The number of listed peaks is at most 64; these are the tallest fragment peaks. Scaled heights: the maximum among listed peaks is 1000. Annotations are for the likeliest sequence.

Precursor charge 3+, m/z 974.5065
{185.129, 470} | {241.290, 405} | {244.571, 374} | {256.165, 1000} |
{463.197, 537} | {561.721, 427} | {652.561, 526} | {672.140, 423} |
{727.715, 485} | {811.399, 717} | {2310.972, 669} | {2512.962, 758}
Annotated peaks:
185.129,b2+
256.165,b3+
811.399,y7+
Possible identities:
1. ALALPPEIVNTITDLAEYWPHTTAER - about even
Observed mass: 2920.498 Da

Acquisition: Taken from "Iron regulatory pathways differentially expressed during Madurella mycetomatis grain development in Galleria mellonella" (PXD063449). Source species: Madurella mycetomatis. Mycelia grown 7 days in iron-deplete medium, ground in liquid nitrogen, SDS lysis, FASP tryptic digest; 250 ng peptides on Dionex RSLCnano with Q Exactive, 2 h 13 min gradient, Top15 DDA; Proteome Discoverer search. Sample conditions: strain: MM55; material: mycelia; treatment: iron limitation; time: 7 days; medium: iron-deplete yeast nitrogen base with glucose and glutamine, pH 6.5; extract: SDS lysate, FASP tryptic digest. Digestion protease: trypsin. Fragment spectra were generated by HCD and measured on Q Exactive.